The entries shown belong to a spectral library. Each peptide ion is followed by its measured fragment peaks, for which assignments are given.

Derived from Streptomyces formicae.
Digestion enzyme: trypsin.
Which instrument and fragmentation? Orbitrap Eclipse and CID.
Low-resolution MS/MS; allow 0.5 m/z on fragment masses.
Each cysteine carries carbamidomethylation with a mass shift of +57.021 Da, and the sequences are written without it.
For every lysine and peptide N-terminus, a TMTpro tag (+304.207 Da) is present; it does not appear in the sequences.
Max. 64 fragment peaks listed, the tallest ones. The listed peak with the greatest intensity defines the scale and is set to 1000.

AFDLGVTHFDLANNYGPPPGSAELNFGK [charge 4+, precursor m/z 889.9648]
mass_to_charge:451.4; intensity:68; assignment:y(1),
mass_to_charge:508.3; intensity:511; assignment:y(2),
mass_to_charge:509.4; intensity:95; assignment:y(2) iso1,
mass_to_charge:655.4; intensity:346; assignment:y(3),
mass_to_charge:656.4; intensity:77; assignment:y(3) iso1,
mass_to_charge:704.6; intensity:52,
mass_to_charge:750.3; intensity:45,
mass_to_charge:750.9; intensity:84,
mass_to_charge:751.3; intensity:57; assignment:b(4),
mass_to_charge:752.7; intensity:53,
mass_to_charge:759.4; intensity:235; assignment:y(12)^2+,
mass_to_charge:759.9; intensity:180,
mass_to_charge:760.8; intensity:72,
mass_to_charge:761.3; intensity:61,
mass_to_charge:769.4; intensity:294; assignment:y(4),
mass_to_charge:770.5; intensity:107; assignment:y(4) iso1,
mass_to_charge:779.4; intensity:73,
mass_to_charge:787.8; intensity:73,
mass_to_charge:788.4; intensity:66,
mass_to_charge:789.0; intensity:47,
mass_to_charge:796.4; intensity:167; assignment:b(12)^2+,
mass_to_charge:796.9; intensity:70,
mass_to_charge:820.2; intensity:44,
mass_to_charge:853.4; intensity:94; assignment:b(13)^2+,
mass_to_charge:853.9; intensity:70,
mass_to_charge:854.4; intensity:62,
mass_to_charge:855.5; intensity:72,
mass_to_charge:863.4; intensity:81,
mass_to_charge:868.9; intensity:89,
mass_to_charge:869.5; intensity:171; assignment:y(14)^2+,
mass_to_charge:872.4; intensity:59,
mass_to_charge:877.4; intensity:54,
mass_to_charge:882.5; intensity:68; assignment:y(5),
mass_to_charge:910.4; intensity:62; assignment:b(14)^2+,
mass_to_charge:911.0; intensity:103,
mass_to_charge:924.4; intensity:56,
mass_to_charge:930.5; intensity:67,
mass_to_charge:962.6; intensity:103,
mass_to_charge:968.5; intensity:64,
mass_to_charge:983.5; intensity:46,
mass_to_charge:992.0; intensity:314,
mass_to_charge:992.5; intensity:330; assignment:b(15)^2+,
mass_to_charge:993.0; intensity:167,
mass_to_charge:1011.5; intensity:84; assignment:y(6) or b(16)-H2O^2+,
mass_to_charge:1011.9; intensity:186,
mass_to_charge:1012.5; intensity:73,
mass_to_charge:1017.2; intensity:402,
mass_to_charge:1017.5; intensity:1000,
mass_to_charge:1017.8; intensity:662,
mass_to_charge:1018.2; intensity:111,
mass_to_charge:1020.5; intensity:506,
mass_to_charge:1021.0; intensity:731; assignment:b(16)^2+,
mass_to_charge:1021.5; intensity:324,
mass_to_charge:1036.4; intensity:52,
mass_to_charge:1069.1; intensity:79,
mass_to_charge:1069.5; intensity:169; assignment:b(17)^2+,
mass_to_charge:1070.0; intensity:103,
mass_to_charge:1238.5; intensity:56,
mass_to_charge:1273.6; intensity:45; assignment:b(22)^2+,
mass_to_charge:1274.3; intensity:79,
mass_to_charge:1338.1; intensity:59,
mass_to_charge:1338.7; intensity:101; assignment:b(23)^2+,
mass_to_charge:1339.2; intensity:57,
mass_to_charge:1395.1; intensity:44
Est. probability: 99%

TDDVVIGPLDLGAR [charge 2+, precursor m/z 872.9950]
mass_to_charge:416.3; intensity:746; assignment:y(4),
mass_to_charge:451.3; intensity:83,
mass_to_charge:521.3; intensity:378; assignment:b(2),
mass_to_charge:627.4; intensity:109; assignment:y(6)-NH3,
mass_to_charge:636.3; intensity:792; assignment:b(3),
mass_to_charge:678.4; intensity:107,
mass_to_charge:678.8; intensity:108,
mass_to_charge:718.4; intensity:127,
mass_to_charge:735.4; intensity:589; assignment:b(4),
mass_to_charge:741.5; intensity:234; assignment:y(7),
mass_to_charge:780.5; intensity:95,
mass_to_charge:792.2; intensity:178,
mass_to_charge:792.8; intensity:332,
mass_to_charge:798.4; intensity:817; assignment:y(8),
mass_to_charge:799.3; intensity:120; assignment:y(8) iso1,
mass_to_charge:809.6; intensity:151,
mass_to_charge:812.7; intensity:102,
mass_to_charge:819.3; intensity:92,
mass_to_charge:820.4; intensity:84,
mass_to_charge:825.2; intensity:100,
mass_to_charge:828.4; intensity:402,
mass_to_charge:833.3; intensity:122,
mass_to_charge:834.4; intensity:931; assignment:b(5),
mass_to_charge:835.5; intensity:148; assignment:b(5) iso1,
mass_to_charge:837.2; intensity:135,
mass_to_charge:837.9; intensity:372,
mass_to_charge:838.5; intensity:274,
mass_to_charge:843.2; intensity:127,
mass_to_charge:845.0; intensity:105,
mass_to_charge:846.3; intensity:110,
mass_to_charge:846.8; intensity:99,
mass_to_charge:847.1; intensity:104,
mass_to_charge:851.8; intensity:138,
mass_to_charge:852.1; intensity:381,
mass_to_charge:852.5; intensity:296,
mass_to_charge:853.7; intensity:102,
mass_to_charge:854.3; intensity:90,
mass_to_charge:855.0; intensity:126,
mass_to_charge:855.4; intensity:204,
mass_to_charge:856.5; intensity:101,
mass_to_charge:864.0; intensity:501; assignment:precursor-H2O^2+,
mass_to_charge:911.5; intensity:440; assignment:y(9),
mass_to_charge:947.5; intensity:859; assignment:b(6),
mass_to_charge:948.5; intensity:116; assignment:b(6) iso1,
mass_to_charge:954.4; intensity:290,
mass_to_charge:955.0; intensity:245,
mass_to_charge:1004.6; intensity:280; assignment:b(7),
mass_to_charge:1010.7; intensity:471; assignment:y(10),
mass_to_charge:1109.7; intensity:1000; assignment:y(11),
mass_to_charge:1110.7; intensity:120; assignment:y(11) iso1,
mass_to_charge:1224.7; intensity:676; assignment:y(12),
mass_to_charge:1225.7; intensity:98; assignment:y(12) iso1,
mass_to_charge:1329.7; intensity:952; assignment:b(10),
mass_to_charge:1339.6; intensity:210; assignment:y(13),
mass_to_charge:1515.8; intensity:185,
mass_to_charge:1583.8; intensity:151,
mass_to_charge:1584.8; intensity:447,
mass_to_charge:1585.8; intensity:160,
mass_to_charge:1586.9; intensity:177,
mass_to_charge:1587.9; intensity:414,
mass_to_charge:1588.8; intensity:253,
mass_to_charge:1589.8; intensity:619,
mass_to_charge:1590.8; intensity:567,
mass_to_charge:1591.9; intensity:81
Est. probability: 99%

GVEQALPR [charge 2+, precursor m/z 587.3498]
mass_to_charge:230.2; intensity:53,
mass_to_charge:255.1; intensity:148; assignment:y(2)-NH3,
mass_to_charge:272.1; intensity:85; assignment:y(2),
mass_to_charge:305.2; intensity:23,
mass_to_charge:338.2; intensity:23,
mass_to_charge:359.6; intensity:69,
mass_to_charge:362.2; intensity:67; assignment:b(1),
mass_to_charge:385.2; intensity:30; assignment:y(3),
mass_to_charge:395.2; intensity:46,
mass_to_charge:456.3; intensity:26; assignment:y(4),
mass_to_charge:461.3; intensity:133; assignment:b(2),
mass_to_charge:466.7; intensity:24,
mass_to_charge:468.8; intensity:21,
mass_to_charge:523.4; intensity:106,
mass_to_charge:534.8; intensity:27,
mass_to_charge:540.6; intensity:30,
mass_to_charge:551.8; intensity:28,
mass_to_charge:552.3; intensity:103,
mass_to_charge:552.7; intensity:52,
mass_to_charge:555.3; intensity:50,
mass_to_charge:558.8; intensity:144,
mass_to_charge:559.4; intensity:28,
mass_to_charge:560.9; intensity:65,
mass_to_charge:561.4; intensity:35,
mass_to_charge:562.4; intensity:56; assignment:a(3),
mass_to_charge:566.3; intensity:260; assignment:y(5)-H2O,
mass_to_charge:567.3; intensity:108,
mass_to_charge:569.3; intensity:90,
mass_to_charge:570.3; intensity:84,
mass_to_charge:572.5; intensity:28,
mass_to_charge:573.1; intensity:23,
mass_to_charge:575.6; intensity:62,
mass_to_charge:576.5; intensity:27,
mass_to_charge:578.4; intensity:146; assignment:precursor-H2O^2+,
mass_to_charge:579.1; intensity:56,
mass_to_charge:590.3; intensity:32; assignment:b(3),
mass_to_charge:713.3; intensity:57; assignment:y(6),
mass_to_charge:718.5; intensity:90; assignment:b(4),
mass_to_charge:789.4; intensity:185; assignment:b(5),
mass_to_charge:800.0; intensity:34,
mass_to_charge:801.5; intensity:46,
mass_to_charge:802.0; intensity:24,
mass_to_charge:803.4; intensity:30,
mass_to_charge:812.5; intensity:51; assignment:y(7),
mass_to_charge:869.5; intensity:64,
mass_to_charge:902.5; intensity:575; assignment:b(6),
mass_to_charge:941.5; intensity:29,
mass_to_charge:942.5; intensity:32,
mass_to_charge:944.5; intensity:120,
mass_to_charge:998.5; intensity:26,
mass_to_charge:999.6; intensity:52; assignment:b(7),
mass_to_charge:1012.6; intensity:229,
mass_to_charge:1013.6; intensity:503,
mass_to_charge:1014.5; intensity:129,
mass_to_charge:1015.6; intensity:181,
mass_to_charge:1016.6; intensity:1000,
mass_to_charge:1017.6; intensity:530,
mass_to_charge:1018.5; intensity:440,
mass_to_charge:1019.0; intensity:24,
mass_to_charge:1019.5; intensity:402,
mass_to_charge:1041.6; intensity:25,
mass_to_charge:1044.6; intensity:87,
mass_to_charge:1045.5; intensity:32,
mass_to_charge:1047.6; intensity:33
Est. probability: 99%

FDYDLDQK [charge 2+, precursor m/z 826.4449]
mass_to_charge:451.2; intensity:110; assignment:y(1),
mass_to_charge:452.2; intensity:105,
mass_to_charge:562.4; intensity:131; assignment:y(2)-NH3,
mass_to_charge:567.3; intensity:480; assignment:b(2),
mass_to_charge:579.4; intensity:639; assignment:y(2),
mass_to_charge:610.2; intensity:61,
mass_to_charge:678.4; intensity:88,
mass_to_charge:679.4; intensity:340,
mass_to_charge:694.4; intensity:90; assignment:y(3),
mass_to_charge:705.3; intensity:157,
mass_to_charge:730.3; intensity:122; assignment:b(3),
mass_to_charge:738.1; intensity:89,
mass_to_charge:747.2; intensity:101,
mass_to_charge:747.9; intensity:109,
mass_to_charge:749.3; intensity:57,
mass_to_charge:763.6; intensity:63,
mass_to_charge:784.4; intensity:97,
mass_to_charge:790.9; intensity:152,
mass_to_charge:791.3; intensity:228,
mass_to_charge:791.8; intensity:149,
mass_to_charge:794.0; intensity:65,
mass_to_charge:798.4; intensity:121,
mass_to_charge:800.1; intensity:124,
mass_to_charge:800.6; intensity:77,
mass_to_charge:803.9; intensity:71,
mass_to_charge:806.1; intensity:61,
mass_to_charge:807.5; intensity:446; assignment:y(4),
mass_to_charge:808.2; intensity:203,
mass_to_charge:808.7; intensity:151,
mass_to_charge:809.3; intensity:171,
mass_to_charge:809.9; intensity:68,
mass_to_charge:817.4; intensity:232,
mass_to_charge:817.9; intensity:103,
mass_to_charge:845.4; intensity:384; assignment:b(4),
mass_to_charge:871.0; intensity:129,
mass_to_charge:911.5; intensity:78,
mass_to_charge:914.3; intensity:243,
mass_to_charge:915.0; intensity:109,
mass_to_charge:921.9; intensity:61,
mass_to_charge:922.4; intensity:69; assignment:y(5),
mass_to_charge:958.6; intensity:100; assignment:b(5),
mass_to_charge:1073.5; intensity:1000; assignment:b(6),
mass_to_charge:1074.1; intensity:59,
mass_to_charge:1074.6; intensity:124,
mass_to_charge:1085.6; intensity:464; assignment:y(6),
mass_to_charge:1086.5; intensity:67; assignment:y(6) iso1,
mass_to_charge:1120.4; intensity:72,
mass_to_charge:1200.6; intensity:197; assignment:y(7),
mass_to_charge:1201.2; intensity:70,
mass_to_charge:1201.6; intensity:122,
mass_to_charge:1219.6; intensity:65,
mass_to_charge:1420.8; intensity:72,
mass_to_charge:1422.7; intensity:182,
mass_to_charge:1475.7; intensity:59,
mass_to_charge:1477.8; intensity:66,
mass_to_charge:1491.8; intensity:180,
mass_to_charge:1492.8; intensity:398,
mass_to_charge:1493.7; intensity:821,
mass_to_charge:1494.8; intensity:455,
mass_to_charge:1495.5; intensity:96,
mass_to_charge:1495.9; intensity:103,
mass_to_charge:1496.8; intensity:180,
mass_to_charge:1497.8; intensity:147,
mass_to_charge:1521.7; intensity:55
Est. probability: 99%